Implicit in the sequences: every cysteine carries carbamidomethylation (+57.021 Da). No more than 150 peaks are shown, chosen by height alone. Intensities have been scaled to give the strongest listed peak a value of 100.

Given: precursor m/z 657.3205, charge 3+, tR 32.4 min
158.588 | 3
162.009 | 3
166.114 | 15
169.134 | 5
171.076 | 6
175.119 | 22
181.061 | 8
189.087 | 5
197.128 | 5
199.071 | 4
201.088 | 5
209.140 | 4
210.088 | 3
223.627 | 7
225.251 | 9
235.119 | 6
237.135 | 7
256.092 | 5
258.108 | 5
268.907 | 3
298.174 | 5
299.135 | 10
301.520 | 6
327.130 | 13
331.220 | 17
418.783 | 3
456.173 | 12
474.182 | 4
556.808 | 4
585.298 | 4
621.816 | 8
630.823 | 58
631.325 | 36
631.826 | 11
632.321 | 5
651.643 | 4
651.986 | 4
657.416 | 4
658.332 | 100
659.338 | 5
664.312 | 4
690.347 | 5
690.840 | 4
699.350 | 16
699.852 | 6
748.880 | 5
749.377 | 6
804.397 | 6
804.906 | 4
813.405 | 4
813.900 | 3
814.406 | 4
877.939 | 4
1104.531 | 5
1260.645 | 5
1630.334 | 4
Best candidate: ESGAEVHPVTLTGMDDRR (high, 90%)
Mods: none | Formula: C80H132N26O30S | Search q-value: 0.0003 | Residues the ladder does not order: E1-A4, P8-D15
Explained peaks: 166.114 [y2 2+]; 169.134 [int. PV-CO]; 175.119 [y1]; 189.087 [a2]; 197.128 [int. PV]; 199.071 [b2-H2O]; 201.088 [int. AE]; 209.140 [int. VH-CO]; 223.627 [y3 2+]; 235.119 [int. HP]; 237.135 [int. VH]; 256.092 [b3-H2O]; 258.108 [int. GAE]; 298.174 [int. PVT]; 327.130 [b4-H2O]; 331.220 [y2]; 456.173 [b5-H2O]; 474.182 [b5]; 621.816 [y11-H2O 2+]; 630.823 [y11 2+]; 631.325 [y11 2+ isotope]; 631.826 [y11 2+ 2nd isotope]; 651.643 [precursor-NH3 3+]; 690.347 [y12-H2O 2+]; 690.840 [y12-NH3 2+]; 699.350 [y12 2+]; 699.852 [y12 2+ isotope]; 748.880 [y13 2+]; 749.377 [y13 2+ isotope]; 804.397 [y14-H2O 2+]; 804.906 [y14-H2O 2+ isotope]; 813.405 [y14 2+]; 813.900 [y14 2+ isotope]; 814.406 [y14 2+ 2nd isotope]; 1260.645 [y11]

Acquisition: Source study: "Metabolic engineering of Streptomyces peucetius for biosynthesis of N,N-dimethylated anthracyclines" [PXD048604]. Sampled organism(s): Streptomyces peucetius subsp. caesius. Peptides were generated by digestion with trypsin. Tandem mass spectra were obtained on Q Exactive HF by means of HCD fragmentation.